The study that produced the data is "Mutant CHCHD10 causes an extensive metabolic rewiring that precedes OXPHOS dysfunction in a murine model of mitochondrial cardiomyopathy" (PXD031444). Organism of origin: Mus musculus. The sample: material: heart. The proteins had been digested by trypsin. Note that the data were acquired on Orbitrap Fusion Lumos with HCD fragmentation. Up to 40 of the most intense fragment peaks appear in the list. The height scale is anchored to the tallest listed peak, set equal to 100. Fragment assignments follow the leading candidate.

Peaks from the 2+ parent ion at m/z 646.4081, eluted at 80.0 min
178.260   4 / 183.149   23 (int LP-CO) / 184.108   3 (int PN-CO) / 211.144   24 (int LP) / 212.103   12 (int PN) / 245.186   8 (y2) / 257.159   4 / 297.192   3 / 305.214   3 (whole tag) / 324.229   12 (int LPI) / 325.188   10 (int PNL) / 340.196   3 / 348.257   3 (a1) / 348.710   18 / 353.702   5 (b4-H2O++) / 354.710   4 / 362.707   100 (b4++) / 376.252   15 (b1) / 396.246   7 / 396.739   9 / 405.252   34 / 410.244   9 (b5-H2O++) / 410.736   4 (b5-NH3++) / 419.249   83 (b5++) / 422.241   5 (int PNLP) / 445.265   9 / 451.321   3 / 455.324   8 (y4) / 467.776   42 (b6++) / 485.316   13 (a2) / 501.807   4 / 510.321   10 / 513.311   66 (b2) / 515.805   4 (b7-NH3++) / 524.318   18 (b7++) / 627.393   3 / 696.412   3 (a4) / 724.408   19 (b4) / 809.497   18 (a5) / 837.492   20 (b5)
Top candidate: [+304.2071]-AHPNLPILI (confidence 98%)
Formula: C55[13C]7H103N13[15N]2O14 | Calculated monoisotopic mass: 1290.7984 Da | Mass error: +2.5 ppm | Matched intensity: 82% | Bonds covered: 6 of 8 | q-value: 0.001 | Species: Mus musculus | Observed mass: 1290.802 Da | Residues the ladder does not order: P3-N4